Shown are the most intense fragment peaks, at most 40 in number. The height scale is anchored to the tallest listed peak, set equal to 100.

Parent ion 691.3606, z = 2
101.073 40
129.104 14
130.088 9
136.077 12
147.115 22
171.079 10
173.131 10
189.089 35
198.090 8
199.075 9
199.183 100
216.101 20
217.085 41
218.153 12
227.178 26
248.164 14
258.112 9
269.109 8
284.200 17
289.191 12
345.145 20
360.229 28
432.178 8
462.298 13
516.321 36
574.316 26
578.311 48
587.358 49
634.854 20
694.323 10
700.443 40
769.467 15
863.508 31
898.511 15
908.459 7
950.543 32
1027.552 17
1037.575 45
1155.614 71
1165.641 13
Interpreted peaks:
101.073 Imm-Q
129.104 y1-H2O
130.088 y1-NH3
136.077 Imm-Y
147.115 y1
189.089 a2
198.090 int QS-H2O
199.075 b2-H2O
216.101 int QS
217.085 b2
218.153 y2
258.112 int EQ
289.191 y3
345.145 b3
360.229 y4
432.178 b4
516.321 y6
574.316 y12-H2O 2+
587.358 y7
700.443 y8
863.508 y9
950.543 y10
1037.575 y11
1165.641 y12
Sequence: SEQSSYLAGVAAAK
Confidence in the match: 99%
Modifications: none
Error: +13.1 ppm
Matched intensity: 59%
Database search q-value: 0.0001
Observed mass: 1380.707 Da
Order not fixed by the main ion series: S1-E2, G9-V10
Probably co-isolated: LIGAEEGHITLTK, charge 2, m/z 691.40; its peaks: b2 227.178, y2 248.164, b3 284.200, y4 462.298, y7 769.467, y8 898.511, y9 1027.552, y11 1155.614

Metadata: Conditions of this sample: material: bacterial cells; medium: meat simulation medium; time: exponential growth phase. The peptides result from digestion with trypsin. Which instrument and fragmentation? Q Exactive HF-X and HCD.